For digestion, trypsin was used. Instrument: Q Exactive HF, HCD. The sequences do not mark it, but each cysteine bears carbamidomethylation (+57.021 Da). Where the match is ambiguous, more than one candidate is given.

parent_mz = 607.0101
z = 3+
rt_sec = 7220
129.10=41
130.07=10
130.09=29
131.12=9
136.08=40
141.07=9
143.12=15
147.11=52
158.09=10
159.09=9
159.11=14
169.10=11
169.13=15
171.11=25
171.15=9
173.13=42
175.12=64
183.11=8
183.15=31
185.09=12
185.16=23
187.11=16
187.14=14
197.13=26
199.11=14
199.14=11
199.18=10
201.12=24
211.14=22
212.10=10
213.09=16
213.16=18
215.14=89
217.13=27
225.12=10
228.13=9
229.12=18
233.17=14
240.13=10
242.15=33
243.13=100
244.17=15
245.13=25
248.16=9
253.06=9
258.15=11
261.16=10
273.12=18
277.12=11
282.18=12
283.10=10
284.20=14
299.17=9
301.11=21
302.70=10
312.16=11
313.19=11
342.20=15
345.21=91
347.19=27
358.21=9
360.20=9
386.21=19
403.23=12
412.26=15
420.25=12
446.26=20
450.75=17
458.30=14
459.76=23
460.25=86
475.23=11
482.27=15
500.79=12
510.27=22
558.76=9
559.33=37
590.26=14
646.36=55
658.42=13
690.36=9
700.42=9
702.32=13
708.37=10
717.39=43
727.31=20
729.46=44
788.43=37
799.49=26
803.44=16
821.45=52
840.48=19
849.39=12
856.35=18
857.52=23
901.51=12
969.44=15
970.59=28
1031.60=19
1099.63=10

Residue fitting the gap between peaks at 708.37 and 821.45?
Here the gap is 113.08, a match for leucine or isoleucine (L/I) with its residue mass of 113.08.

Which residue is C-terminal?
R, that is, arginine.

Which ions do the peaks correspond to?
y1-NH3 = 158.09, a2 = 173.13, y1 = 175.12, b2-H2O = 183.11, b2 = 201.12, ASV-H2O internal = 240.13, ASV internal = 258.15, y2-NH3 = 273.12, PLA internal = 282.18, y3-NH3 = 386.21, y3 = 403.23, b9-H2O 2+ = 450.75, b9 2+ = 459.76, y4 = 460.25, a5 = 482.27, b5 = 510.27, y6 = 646.36, b7-H2O = 690.36, b7 = 708.37, y7 = 717.39, y8 = 788.43, b8-H2O = 803.44, b8 = 821.45, y9 = 901.51, b10 = 1031.60

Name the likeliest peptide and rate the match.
{"SITAHPTLPLAASVGIDR": "high, 99%"}
Looks chimeric with: IELQAVLVAEK [z=2] - y1 = 147.11, b2 = 243.13, y3 = 347.19, y4 = 446.26, y6 = 658.42, y7 = 729.46, y9 = 970.59, y10 = 1099.63